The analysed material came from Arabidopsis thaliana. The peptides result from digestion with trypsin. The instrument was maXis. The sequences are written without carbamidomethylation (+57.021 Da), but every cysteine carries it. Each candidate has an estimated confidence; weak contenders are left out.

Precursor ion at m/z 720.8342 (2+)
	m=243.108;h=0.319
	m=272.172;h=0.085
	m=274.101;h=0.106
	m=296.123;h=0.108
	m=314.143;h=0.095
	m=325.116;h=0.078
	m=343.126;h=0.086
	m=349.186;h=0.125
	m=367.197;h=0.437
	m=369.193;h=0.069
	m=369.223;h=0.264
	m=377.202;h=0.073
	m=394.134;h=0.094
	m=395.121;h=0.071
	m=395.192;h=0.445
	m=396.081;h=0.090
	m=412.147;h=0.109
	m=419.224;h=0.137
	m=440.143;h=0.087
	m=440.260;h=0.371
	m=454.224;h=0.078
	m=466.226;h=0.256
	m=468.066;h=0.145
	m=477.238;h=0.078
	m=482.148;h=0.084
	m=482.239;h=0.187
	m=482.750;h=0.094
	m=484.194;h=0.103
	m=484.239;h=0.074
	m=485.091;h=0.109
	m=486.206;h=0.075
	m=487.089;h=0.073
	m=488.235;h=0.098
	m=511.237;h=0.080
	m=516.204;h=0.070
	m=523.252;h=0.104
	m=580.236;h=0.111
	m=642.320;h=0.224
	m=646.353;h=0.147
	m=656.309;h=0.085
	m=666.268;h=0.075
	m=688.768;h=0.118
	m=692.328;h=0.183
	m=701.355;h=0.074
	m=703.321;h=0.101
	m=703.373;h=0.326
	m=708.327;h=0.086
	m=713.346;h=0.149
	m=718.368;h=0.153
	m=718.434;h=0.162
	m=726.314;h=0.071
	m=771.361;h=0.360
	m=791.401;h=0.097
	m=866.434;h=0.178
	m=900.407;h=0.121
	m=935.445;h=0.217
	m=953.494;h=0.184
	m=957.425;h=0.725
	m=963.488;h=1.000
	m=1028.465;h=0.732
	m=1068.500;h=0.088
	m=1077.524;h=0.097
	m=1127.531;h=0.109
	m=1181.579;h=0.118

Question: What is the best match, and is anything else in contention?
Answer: EPSVAGEESDAPPR
Confidence: 0.99
Close rivals: none

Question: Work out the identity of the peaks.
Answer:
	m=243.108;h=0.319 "unknown"
	m=272.172;h=0.085 "y2"
	m=274.101;h=0.106 "internal-SDA"
	m=296.123;h=0.108 "b3-18"
	m=314.143;h=0.095 "unknown"
	m=325.116;h=0.078 "unknown"
	m=343.126;h=0.086 "unknown"
	m=349.186;h=0.125 "unknown"
	m=367.197;h=0.437 "unknown"
	m=369.193;h=0.069 "unknown"
	m=369.223;h=0.264 "y3"
	m=377.202;h=0.073 "unknown"
	m=394.134;h=0.094 "unknown"
	m=395.121;h=0.071 "unknown"
	m=395.192;h=0.445 "b4-18"
	m=396.081;h=0.090 "unknown"
	m=412.147;h=0.109 "unknown"
	m=419.224;h=0.137 "unknown"
	m=440.143;h=0.087 "unknown"
	m=440.260;h=0.371 "y4"
	m=454.224;h=0.078 "unknown"
	m=466.226;h=0.256 "b5-18"
	m=468.066;h=0.145 "unknown"
	m=477.238;h=0.078 "unknown"
	m=482.148;h=0.084 "unknown"
	m=482.239;h=0.187 "unknown"
	m=482.750;h=0.094 "unknown"
	m=484.194;h=0.103 "unknown"
	m=484.239;h=0.074 "b5"
	m=485.091;h=0.109 "unknown"
	m=486.206;h=0.075 "unknown"
	m=487.089;h=0.073 "unknown"
	m=488.235;h=0.098 "unknown"
	m=511.237;h=0.080 "unknown"
	m=516.204;h=0.070 "unknown"
	m=523.252;h=0.104 "b6-18"
	m=580.236;h=0.111 "unknown"
	m=642.320;h=0.224 "y6"
	m=646.353;h=0.147 "unknown"
	m=656.309;h=0.085 "y13^2+"
	m=666.268;h=0.075 "unknown"
	m=688.768;h=0.118 "unknown"
	m=692.328;h=0.183 "unknown"
	m=701.355;h=0.074 "unknown"
	m=703.321;h=0.101 "unknown"
	m=703.373;h=0.326 "unknown"
	m=708.327;h=0.086 "unknown"
	m=713.346;h=0.149 "unknown"
	m=718.368;h=0.153 "unknown"
	m=718.434;h=0.162 "unknown"
	m=726.314;h=0.071 "unknown"
	m=771.361;h=0.360 "y7"
	m=791.401;h=0.097 "unknown"
	m=866.434;h=0.178 "unknown"
	m=900.407;h=0.121 "y8"
	m=935.445;h=0.217 "unknown"
	m=953.494;h=0.184 "unknown"
	m=957.425;h=0.725 "y9"
	m=963.488;h=1.000 "unknown"
	m=1028.465;h=0.732 "y10"
	m=1068.500;h=0.088 "unknown"
	m=1077.524;h=0.097 "unknown"
	m=1127.531;h=0.109 "y11"
	m=1181.579;h=0.118 "unknown"

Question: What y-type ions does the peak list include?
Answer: y2, y3, y4, y6, y7, y8, y9, y10, y11 and y13.